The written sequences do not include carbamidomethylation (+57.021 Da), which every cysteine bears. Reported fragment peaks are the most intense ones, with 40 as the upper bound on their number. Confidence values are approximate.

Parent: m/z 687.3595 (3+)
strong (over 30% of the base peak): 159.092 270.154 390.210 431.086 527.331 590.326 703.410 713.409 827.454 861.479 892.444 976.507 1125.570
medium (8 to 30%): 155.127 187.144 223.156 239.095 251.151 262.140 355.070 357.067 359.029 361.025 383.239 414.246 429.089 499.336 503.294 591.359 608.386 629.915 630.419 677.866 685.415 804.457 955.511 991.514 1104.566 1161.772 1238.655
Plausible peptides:
  RGSLLWNQQDGTLSLSQR as its M+1 isotope | 0.85
Modifications: none
Elemental formula: C87H143N29O29
Backbone bonds with an ion: 12 of 17
Source protein: ER membrane protein complex subunit 10 (EMC10, Q5UCC4)
Measured neutral mass: 2059.057 Da (M+1 peak)
Residues whose order the peaks leave open: R1-L4, S16-R18
Peak annotations:
| m/z | ion |
|---|---|
| 590.326 | y_5 |
| 527.331 | b_5 |
| 976.507 | y_9 |
| 713.409 | b_6 |
| 861.479 | y_8 |
| 703.410 | y_6 |
| 827.454 | b_7 |
| 159.092 | immonium W |
| 390.210 | y_3 |
| 955.511 | b_8 |
| 503.294 | y_4 |
| 499.336 | a_5 |
| 1104.566 | y_10 |
| 804.457 | y_7 |
| 685.415 | a_6 |
| 414.246 | b_4 |

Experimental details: The sample under study is from Homo sapiens. Conditions of this sample: strain: A549; material: cells; treatment: TNF-alpha; extract: diGly ubiquitin remnant enrichment, SCX fractionation; method: SILAC labelling; fraction: 5. The protease used was trypsin. Note that fragmentation was by HCD.